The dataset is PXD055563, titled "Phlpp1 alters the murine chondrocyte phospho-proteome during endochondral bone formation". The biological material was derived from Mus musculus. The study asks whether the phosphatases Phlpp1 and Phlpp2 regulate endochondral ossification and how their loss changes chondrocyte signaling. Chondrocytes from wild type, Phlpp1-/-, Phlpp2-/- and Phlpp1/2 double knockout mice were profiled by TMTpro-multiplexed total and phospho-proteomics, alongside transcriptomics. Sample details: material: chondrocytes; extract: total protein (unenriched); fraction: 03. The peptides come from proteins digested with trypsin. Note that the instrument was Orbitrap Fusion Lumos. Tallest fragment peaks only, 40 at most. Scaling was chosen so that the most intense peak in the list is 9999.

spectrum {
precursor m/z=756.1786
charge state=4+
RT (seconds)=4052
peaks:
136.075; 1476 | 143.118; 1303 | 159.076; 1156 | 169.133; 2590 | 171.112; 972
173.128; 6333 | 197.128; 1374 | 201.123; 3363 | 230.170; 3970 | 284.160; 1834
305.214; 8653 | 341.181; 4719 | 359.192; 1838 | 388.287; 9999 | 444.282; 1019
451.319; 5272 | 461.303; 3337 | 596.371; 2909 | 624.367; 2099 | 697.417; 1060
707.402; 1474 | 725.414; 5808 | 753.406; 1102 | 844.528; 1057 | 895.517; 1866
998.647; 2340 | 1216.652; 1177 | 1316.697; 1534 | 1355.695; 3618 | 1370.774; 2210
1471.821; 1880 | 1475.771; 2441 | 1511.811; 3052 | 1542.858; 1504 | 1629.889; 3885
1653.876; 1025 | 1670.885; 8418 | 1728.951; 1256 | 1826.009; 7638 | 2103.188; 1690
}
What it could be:
  SLTGIEYK(+304.21)PVSATGAEDK(+304.21)DK(+304.21): 0.99
Mods: a TMTpro tag on K8, a TMTpro tag on K18 and a TMTpro tag on K20; Chemical formula: C115[13C]21H224N26[15N]6O43; Calculated monoisotopic mass: 3020.6852 Da; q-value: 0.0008; Source protein: Bifunctional glutamate/proline--tRNA ligase (Eprs1, Q8CGC7); Precursor neutral mass: 3020.685 Da; Residues the ladder does not order: S1-L2, T3-G4, I5-K8, G14-D17, K18-D19
Fragment annotation:
305.214 cleaved tag
1826.009 y12
173.128 a2
725.414 int EYK(+304.21)
451.319 y1
341.181 b4-H2O
1629.889 y10
201.123 b2
998.647 y3
1370.774 y7
1471.821 y8
359.192 b4
284.160 b3-H2O
1542.858 y9
136.075 Y immonium
707.402 int EYK(+304.21)-H2O
1728.951 y11